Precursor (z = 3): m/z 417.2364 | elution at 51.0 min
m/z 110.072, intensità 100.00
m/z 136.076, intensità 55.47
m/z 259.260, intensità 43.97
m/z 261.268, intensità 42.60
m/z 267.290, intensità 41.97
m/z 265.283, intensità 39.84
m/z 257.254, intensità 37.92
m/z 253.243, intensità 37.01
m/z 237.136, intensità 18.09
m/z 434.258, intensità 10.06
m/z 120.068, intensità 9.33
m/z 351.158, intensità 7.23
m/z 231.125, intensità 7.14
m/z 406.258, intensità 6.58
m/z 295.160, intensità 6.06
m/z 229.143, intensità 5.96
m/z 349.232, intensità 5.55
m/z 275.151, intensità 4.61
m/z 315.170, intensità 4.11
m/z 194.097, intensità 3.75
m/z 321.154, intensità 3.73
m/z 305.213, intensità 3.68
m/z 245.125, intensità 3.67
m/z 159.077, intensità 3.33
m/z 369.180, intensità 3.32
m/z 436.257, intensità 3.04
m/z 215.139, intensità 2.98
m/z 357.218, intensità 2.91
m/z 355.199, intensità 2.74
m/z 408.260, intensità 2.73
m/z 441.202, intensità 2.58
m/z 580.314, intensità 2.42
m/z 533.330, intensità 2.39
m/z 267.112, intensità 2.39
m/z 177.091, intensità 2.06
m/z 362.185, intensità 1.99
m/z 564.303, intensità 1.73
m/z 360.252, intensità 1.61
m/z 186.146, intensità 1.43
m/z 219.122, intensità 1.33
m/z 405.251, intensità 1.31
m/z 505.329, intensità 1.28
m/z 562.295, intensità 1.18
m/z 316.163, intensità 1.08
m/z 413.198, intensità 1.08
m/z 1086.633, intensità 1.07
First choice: (tmtpro)-EVHELYR
How sure: 75%
Competing matches: none found
Observed mass: 1248.687 Da
Peak assignments: y4 at 580.31 | b1 at 434.26 | b2 at 533.33 | y2-17 at 321.15 | y4-18 at 562.30 | a1 at 406.26 | a2 at 505.33 | imm H at 110.07 | imm Y at 136.08 | whole tag at 305.21

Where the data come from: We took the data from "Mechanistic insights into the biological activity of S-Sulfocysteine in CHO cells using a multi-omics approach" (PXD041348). Sampled organism(s): Cricetulus griseus. The sample: run type: fraction series; strain: CHO-K1 GS; material: cells; extract: tryptic peptides, high pH reversed-phase fraction; fraction: fraction 2. Proteins were subjected to digestion with trypsin. The instrument used was timsTOF Pro.